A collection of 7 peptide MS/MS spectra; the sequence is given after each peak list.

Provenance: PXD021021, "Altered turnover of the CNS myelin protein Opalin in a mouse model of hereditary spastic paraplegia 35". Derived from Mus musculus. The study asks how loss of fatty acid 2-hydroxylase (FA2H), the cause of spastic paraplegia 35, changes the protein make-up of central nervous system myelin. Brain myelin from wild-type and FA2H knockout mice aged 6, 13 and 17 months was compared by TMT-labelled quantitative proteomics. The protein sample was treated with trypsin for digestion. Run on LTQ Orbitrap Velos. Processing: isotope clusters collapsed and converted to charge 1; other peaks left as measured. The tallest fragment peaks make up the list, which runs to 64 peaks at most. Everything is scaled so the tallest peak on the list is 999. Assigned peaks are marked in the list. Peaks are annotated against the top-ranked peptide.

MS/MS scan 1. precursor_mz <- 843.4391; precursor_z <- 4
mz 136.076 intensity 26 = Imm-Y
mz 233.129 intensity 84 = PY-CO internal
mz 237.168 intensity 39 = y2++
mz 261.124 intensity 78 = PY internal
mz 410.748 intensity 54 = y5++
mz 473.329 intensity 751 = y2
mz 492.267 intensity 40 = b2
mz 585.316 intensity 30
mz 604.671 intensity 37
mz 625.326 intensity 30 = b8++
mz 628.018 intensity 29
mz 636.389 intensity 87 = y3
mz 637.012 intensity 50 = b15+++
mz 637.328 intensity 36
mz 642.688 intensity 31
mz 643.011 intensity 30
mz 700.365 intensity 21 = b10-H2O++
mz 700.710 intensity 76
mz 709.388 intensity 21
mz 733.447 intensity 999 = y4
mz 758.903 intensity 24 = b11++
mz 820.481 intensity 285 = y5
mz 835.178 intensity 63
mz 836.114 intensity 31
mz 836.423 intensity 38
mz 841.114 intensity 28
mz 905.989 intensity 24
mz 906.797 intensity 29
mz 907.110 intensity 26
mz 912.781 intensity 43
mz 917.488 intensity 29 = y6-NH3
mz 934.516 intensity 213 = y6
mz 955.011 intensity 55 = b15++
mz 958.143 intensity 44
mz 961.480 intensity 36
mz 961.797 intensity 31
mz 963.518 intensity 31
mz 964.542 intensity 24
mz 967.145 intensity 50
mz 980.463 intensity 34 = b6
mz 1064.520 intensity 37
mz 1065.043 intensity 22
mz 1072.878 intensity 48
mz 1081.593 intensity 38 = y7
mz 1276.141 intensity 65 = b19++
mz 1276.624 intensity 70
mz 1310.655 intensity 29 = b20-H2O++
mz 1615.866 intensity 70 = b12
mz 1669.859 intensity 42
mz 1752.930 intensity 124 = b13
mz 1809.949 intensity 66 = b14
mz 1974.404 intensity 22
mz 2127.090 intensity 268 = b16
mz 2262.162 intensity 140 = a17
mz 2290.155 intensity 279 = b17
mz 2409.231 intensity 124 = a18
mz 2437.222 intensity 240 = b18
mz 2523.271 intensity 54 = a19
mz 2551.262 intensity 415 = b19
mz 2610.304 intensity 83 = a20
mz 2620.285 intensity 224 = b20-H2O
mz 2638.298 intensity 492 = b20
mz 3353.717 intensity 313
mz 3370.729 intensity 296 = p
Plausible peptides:
- (tmt)-FDFPDELRPAVVHGVW(diox)YFNSPYPK(tmt) (85%)
Backbone bonds with an ion: 15 of 23

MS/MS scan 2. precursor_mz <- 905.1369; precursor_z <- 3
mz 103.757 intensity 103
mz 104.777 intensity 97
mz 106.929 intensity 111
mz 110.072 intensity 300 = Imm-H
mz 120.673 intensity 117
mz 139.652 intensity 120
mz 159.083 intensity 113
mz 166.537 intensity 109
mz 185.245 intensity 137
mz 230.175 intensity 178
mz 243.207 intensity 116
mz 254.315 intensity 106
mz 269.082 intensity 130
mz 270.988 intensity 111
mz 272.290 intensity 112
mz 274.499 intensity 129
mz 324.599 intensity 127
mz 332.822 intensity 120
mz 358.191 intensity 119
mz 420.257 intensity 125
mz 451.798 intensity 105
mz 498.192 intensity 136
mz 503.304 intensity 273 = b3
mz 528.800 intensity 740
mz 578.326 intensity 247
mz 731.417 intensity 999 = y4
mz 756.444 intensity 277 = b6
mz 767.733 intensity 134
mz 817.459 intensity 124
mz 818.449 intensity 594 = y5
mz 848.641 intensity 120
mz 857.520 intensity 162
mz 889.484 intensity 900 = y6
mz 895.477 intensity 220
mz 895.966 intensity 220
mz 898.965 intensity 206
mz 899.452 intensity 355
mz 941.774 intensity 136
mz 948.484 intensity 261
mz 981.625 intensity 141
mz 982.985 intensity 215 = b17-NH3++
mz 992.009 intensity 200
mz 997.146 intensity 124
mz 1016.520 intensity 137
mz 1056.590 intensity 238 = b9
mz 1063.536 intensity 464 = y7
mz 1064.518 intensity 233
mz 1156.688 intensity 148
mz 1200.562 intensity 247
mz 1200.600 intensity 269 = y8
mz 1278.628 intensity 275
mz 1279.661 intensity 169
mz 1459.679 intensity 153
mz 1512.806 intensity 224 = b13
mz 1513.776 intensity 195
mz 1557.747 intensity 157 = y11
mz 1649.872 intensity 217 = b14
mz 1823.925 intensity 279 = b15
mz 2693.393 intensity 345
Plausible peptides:
- (tmt)-SVSPGVTQAVVEEHC(pam)ASPEEK(tmt) at M+1 (90%)
Backbone bonds with an ion: 9 of 20

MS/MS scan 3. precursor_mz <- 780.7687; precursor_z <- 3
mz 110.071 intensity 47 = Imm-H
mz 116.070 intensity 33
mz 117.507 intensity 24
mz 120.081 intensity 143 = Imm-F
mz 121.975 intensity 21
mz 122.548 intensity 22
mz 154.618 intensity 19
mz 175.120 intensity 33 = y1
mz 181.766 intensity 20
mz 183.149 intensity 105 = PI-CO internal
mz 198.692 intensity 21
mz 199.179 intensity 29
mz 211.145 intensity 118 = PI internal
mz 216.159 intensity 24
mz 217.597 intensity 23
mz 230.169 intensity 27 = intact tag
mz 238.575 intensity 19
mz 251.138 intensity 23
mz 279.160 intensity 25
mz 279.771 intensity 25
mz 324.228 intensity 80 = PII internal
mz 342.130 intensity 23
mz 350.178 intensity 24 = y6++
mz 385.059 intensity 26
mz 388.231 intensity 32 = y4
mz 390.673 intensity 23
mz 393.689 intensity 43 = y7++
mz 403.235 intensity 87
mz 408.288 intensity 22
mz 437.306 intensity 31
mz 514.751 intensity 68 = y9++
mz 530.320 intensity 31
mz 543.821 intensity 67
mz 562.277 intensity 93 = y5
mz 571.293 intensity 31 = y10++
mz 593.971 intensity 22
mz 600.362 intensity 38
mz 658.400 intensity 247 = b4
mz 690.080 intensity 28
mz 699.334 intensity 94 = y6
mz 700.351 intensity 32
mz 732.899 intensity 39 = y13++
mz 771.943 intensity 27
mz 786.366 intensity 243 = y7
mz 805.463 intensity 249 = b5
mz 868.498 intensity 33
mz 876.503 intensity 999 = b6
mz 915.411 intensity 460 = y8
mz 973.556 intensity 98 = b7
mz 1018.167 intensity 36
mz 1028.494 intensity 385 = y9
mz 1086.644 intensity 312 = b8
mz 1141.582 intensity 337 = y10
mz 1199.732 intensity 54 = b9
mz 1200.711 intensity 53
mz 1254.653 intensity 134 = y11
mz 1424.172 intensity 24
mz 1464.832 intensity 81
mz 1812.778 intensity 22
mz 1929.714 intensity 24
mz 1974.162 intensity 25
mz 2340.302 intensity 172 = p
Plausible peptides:
- (tmt)-LSVEFAPIILLESHC(pam)AAAR (99%)
Backbone bonds with an ion: 13 of 18 | Peptide ends: one end was not made by the enzyme

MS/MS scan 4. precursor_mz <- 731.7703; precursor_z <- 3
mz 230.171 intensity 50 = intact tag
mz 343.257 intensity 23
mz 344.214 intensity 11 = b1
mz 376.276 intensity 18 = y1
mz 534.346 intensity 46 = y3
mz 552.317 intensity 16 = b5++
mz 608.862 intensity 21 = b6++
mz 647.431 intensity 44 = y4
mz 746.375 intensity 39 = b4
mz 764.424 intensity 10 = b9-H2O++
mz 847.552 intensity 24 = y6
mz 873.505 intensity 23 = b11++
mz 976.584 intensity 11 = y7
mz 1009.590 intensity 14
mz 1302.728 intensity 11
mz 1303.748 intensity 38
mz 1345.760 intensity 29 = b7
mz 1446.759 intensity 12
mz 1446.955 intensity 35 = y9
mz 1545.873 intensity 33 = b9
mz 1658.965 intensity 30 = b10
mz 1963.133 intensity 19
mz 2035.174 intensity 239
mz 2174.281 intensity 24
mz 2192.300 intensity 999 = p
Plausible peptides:
- (tmt)-NC(pam)IDK(tmt)IETVISAK(tmt) at M+1 (99%)
Backbone bonds with an ion: 9 of 12

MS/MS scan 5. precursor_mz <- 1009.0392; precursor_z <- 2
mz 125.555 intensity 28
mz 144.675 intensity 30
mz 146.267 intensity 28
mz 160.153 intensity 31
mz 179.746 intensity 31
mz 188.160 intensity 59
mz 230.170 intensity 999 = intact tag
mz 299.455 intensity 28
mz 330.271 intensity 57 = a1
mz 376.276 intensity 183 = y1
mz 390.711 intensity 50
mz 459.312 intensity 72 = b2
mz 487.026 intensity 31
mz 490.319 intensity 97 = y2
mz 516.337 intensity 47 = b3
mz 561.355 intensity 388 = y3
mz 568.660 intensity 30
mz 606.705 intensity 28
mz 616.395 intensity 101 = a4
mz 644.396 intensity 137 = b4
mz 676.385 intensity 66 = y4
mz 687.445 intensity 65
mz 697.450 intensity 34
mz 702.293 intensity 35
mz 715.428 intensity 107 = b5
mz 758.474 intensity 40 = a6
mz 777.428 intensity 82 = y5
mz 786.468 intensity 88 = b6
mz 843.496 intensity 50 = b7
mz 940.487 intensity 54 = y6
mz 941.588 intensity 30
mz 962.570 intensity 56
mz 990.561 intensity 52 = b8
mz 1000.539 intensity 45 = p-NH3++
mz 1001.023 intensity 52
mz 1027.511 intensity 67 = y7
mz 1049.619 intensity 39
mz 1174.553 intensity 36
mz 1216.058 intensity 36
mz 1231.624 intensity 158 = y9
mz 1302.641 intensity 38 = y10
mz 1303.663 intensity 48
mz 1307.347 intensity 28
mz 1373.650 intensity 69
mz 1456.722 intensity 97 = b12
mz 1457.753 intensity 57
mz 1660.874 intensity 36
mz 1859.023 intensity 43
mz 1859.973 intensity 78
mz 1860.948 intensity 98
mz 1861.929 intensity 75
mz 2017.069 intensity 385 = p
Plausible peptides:
- K(tmt)TGQAAGFSYTDANK(tmt) (95%)
- (tmt)-KTGQAAGFSYTDANK(tmt) (5%)
Backbone bonds with an ion: 13 of 14

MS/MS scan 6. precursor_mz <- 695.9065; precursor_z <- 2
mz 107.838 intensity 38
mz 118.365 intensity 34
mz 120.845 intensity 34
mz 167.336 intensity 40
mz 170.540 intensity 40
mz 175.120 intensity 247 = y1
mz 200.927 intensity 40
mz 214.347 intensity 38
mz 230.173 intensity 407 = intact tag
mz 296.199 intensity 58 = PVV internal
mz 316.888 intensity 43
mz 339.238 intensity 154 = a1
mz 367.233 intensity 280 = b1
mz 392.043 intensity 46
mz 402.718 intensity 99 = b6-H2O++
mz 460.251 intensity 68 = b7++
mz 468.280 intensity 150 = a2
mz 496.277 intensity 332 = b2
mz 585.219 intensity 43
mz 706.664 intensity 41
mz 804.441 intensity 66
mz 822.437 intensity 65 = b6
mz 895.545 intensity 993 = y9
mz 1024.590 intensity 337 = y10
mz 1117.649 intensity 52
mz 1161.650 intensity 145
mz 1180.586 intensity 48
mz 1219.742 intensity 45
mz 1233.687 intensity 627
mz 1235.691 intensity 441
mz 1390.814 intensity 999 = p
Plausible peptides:
- (tmt)-HQ(deam)PAASPVVVR (98%)
Backbone bonds with an ion: 5 of 10

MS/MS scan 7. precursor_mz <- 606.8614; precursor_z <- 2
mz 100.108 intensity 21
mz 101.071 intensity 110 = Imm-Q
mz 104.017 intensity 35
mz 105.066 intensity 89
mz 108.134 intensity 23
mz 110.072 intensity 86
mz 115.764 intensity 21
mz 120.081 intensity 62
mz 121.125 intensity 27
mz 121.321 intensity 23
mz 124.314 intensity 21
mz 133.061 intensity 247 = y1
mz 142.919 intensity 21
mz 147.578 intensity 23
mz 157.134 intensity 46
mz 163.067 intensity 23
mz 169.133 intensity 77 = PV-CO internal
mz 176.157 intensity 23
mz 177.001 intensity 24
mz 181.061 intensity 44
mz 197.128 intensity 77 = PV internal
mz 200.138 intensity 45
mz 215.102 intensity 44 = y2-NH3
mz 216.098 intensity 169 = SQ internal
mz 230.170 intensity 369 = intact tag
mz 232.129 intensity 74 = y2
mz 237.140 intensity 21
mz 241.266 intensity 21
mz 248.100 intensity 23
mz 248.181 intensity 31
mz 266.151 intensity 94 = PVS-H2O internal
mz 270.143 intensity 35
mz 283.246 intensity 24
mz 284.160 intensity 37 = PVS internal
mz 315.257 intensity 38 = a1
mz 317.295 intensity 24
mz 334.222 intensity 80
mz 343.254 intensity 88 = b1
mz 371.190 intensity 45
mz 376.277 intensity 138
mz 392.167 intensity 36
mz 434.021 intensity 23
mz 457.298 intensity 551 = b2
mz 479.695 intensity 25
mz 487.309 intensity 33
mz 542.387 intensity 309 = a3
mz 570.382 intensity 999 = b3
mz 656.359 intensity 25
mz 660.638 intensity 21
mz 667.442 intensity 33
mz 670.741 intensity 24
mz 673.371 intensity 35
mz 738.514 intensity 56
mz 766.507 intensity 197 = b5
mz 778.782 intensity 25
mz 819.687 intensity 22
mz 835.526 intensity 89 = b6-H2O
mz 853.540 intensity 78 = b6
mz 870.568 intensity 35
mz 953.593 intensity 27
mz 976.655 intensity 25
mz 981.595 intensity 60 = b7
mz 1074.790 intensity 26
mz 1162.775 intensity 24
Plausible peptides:
- (tmt)-LNIPVSQVN (99%)
Backbone bonds with an ion: 7 of 8 | Peptide ends: one end was not made by the enzyme